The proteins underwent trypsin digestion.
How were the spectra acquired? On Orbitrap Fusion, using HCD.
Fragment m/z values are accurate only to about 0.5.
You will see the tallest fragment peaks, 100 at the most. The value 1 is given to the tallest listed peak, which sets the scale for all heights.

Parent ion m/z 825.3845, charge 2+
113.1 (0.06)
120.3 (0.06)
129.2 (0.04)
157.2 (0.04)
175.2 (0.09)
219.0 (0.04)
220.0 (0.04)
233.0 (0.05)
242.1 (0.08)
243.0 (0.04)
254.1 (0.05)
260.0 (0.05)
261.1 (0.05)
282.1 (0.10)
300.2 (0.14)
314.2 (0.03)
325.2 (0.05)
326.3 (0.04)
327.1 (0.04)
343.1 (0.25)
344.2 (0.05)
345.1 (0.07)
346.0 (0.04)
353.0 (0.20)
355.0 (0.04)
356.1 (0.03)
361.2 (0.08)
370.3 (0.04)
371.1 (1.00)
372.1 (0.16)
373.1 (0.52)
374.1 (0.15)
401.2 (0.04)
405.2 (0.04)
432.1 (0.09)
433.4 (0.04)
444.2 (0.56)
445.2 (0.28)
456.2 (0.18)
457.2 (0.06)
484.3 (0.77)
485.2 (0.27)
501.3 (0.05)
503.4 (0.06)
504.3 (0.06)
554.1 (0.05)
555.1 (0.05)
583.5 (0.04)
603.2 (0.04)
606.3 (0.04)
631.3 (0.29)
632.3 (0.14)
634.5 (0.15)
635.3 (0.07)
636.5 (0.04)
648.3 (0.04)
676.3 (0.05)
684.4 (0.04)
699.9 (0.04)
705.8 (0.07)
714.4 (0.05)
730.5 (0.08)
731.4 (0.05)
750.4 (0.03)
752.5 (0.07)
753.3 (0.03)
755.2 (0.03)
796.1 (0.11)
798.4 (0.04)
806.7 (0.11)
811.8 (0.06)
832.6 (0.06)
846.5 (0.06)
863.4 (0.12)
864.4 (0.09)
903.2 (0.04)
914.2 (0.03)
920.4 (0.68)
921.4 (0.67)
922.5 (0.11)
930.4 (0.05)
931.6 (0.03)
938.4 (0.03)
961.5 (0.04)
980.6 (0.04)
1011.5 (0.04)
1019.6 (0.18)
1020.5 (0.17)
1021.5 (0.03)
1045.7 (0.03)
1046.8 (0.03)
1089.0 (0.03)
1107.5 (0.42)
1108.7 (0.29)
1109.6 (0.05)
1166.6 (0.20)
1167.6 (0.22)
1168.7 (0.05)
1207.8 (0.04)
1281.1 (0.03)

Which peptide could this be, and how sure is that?
[Gln->pyro-Glu]-QSTAIFVGGGDMAAGER
ID confidence: secure, 99%
Other candidates: none close

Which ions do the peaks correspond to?
175.2	y1
361.2	y3
503.4	y5
634.5	y6
863.4	y9
920.4	y10
1019.6	y11
1166.6	y12
300.2	b3
371.1	b4
484.3	b5
631.3	b6
730.5	b7
157.2	y1-H2O
282.1	b3-H2O
456.2	a5
343.1	a4 or y3-H2O
432.1	y4 or y9 2+
120.3	imm. F
372.1	b4 iso1
485.2	b5 iso1
632.3	b6 iso1

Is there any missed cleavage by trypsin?
Missed cleavages: none.